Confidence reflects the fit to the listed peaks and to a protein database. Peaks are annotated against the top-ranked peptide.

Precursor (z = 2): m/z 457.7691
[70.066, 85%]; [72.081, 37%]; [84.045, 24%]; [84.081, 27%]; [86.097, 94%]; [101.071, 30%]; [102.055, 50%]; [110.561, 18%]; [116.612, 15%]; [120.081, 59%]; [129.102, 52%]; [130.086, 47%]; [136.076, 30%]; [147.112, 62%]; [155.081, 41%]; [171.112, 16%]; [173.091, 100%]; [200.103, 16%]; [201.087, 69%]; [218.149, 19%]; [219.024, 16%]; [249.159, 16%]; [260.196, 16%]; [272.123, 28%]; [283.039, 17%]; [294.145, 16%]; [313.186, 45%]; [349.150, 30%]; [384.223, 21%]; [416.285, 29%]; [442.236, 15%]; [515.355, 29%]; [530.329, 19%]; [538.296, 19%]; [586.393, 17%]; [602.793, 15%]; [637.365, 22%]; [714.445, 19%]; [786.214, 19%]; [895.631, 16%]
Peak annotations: 173.091 (a2), 86.097 (Imm-L/I), 201.087 (b2), 147.112 (y1), 129.102 (y1-H2O), 102.055 (Imm-E), 130.086 (y1-NH3), 313.186 (int(ALQ)), 101.071 (Imm-Q), 272.123 (b3), 84.081 (Imm-K-NH3), 84.045 (Imm-E-H2O), 384.223 (int(ALQA)), 714.445 (y7), 530.329 (y5), 218.149 (y2)
Suggested sequence: AEALQALAK (0.98)
Theoretical neutral mass: 913.5233 Da; Share of listed intensity explained: 54%; Bond coverage: 5 of 8; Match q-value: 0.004; Residues whose order the peaks leave open: A1-E2, Q5-L7

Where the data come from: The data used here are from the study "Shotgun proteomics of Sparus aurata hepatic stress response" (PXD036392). The origin of the sample is Sparus aurata. Recorded for this sample: material: liver; trial: net handling; time: 45 days. Digestion: trypsin. Recorded on Q Exactive.